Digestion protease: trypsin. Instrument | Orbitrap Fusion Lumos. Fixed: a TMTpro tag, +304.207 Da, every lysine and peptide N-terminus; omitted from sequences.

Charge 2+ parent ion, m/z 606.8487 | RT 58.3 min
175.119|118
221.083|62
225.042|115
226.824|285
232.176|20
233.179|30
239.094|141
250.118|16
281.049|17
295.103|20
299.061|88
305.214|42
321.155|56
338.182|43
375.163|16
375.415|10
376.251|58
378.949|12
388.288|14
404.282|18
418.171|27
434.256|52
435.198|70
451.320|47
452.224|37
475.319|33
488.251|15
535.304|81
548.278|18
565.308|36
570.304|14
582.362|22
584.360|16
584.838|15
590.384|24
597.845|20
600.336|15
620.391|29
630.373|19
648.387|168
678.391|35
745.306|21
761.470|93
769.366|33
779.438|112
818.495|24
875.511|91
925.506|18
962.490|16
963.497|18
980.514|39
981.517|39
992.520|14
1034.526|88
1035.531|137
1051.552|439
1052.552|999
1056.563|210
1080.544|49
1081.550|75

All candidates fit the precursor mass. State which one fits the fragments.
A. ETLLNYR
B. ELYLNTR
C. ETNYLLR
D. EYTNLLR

Answer A: ETLLNYR. Matches (b and y ions) = 11 for A, 3 for B, 6 for C and 4 for D.

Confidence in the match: confident, 99%
Peak annotations: 648.387 [b3+], 175.119 [y1+], 779.438 [y6+], 761.470 [b4+], 875.511 [b5+], 535.304 [b2+], 435.198 [y3-NH3+], 321.155 [y2-NH3+], 434.256 [b1+], 338.182 [y2+], 305.214 [cleaved tag], 452.224 [y3+], 565.308 [y4+], 678.391 [y5+], 620.391 [a3+], 597.845 [prec-H2O++], 630.373 [b3-H2O+], 548.278 [y4-NH3+]